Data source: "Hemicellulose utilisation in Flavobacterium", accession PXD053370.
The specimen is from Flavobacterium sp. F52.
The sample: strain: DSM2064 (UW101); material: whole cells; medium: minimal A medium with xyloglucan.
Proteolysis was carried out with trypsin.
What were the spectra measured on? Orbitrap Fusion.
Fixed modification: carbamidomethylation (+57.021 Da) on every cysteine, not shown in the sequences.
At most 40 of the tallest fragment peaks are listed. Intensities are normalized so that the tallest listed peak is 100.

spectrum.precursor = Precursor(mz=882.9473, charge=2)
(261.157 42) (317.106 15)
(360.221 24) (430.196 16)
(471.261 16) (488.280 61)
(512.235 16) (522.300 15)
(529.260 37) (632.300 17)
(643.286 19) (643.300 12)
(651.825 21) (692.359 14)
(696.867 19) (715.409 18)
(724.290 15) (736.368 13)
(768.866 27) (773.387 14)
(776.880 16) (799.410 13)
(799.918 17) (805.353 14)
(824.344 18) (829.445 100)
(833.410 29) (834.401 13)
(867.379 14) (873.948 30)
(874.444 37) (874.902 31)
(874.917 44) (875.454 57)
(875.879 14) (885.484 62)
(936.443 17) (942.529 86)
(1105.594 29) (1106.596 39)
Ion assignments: y2 261.157; y3 360.221; y4 488.280; y6 715.409; y7 829.445; y8 942.529; y9 1105.594; y13^2 776.880; y14^2 833.410; b5 529.260; b8 936.443; y4-NH3 471.261; b5-NH3 512.235; b7-H2O 805.353; parent-H2O^2 873.948; parent-NH3^2 874.444; SND internal 317.106; y9 iso1 1106.596
Matches: {"VLSNDMYINQVQVNK": "99%"}
PTMs: none | Molecular formula: C76H125N21O25S | Calculated monoisotopic mass: 1763.8876 Da | Precursor error: -4.3 ppm | Share of listed intensity explained: 56% | Cleavages seen: 10 of 14 | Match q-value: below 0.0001 | Order not shown by the fragments: S3-D5, Q10-V11, N14-K15